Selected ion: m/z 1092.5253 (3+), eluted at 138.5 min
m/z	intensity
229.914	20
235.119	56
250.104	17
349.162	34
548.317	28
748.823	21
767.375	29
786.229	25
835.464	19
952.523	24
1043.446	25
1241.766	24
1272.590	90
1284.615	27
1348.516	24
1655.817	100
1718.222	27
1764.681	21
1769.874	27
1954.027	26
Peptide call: TLTDAHQLNYDPHNPFDLC(cam)AASFVPLYR
How sure: tentative
Fragment matches:
235.119	int(PH)
349.162	int(PHN)
548.317	y4
767.375	b7
952.523	y8
1272.590	b11
1655.817	y14
1769.874	y15

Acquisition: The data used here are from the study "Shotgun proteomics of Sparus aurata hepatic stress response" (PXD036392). Species of origin: Sparus aurata. Liver proteins extracted in urea/thiourea/CHAPS, cleaned up, SP3 digestion with Trypsin/LysC; 500 ng peptides on nanoLC (50 cm C18 EASY-Spray) coupled to Q Exactive, positive-mode DDA top-10 HCD, label-free. Sample conditions: material: liver; trial: net handling; time: 45 days. Proteins were digested with trypsin. Measurements were performed with Q Exactive as the instrument.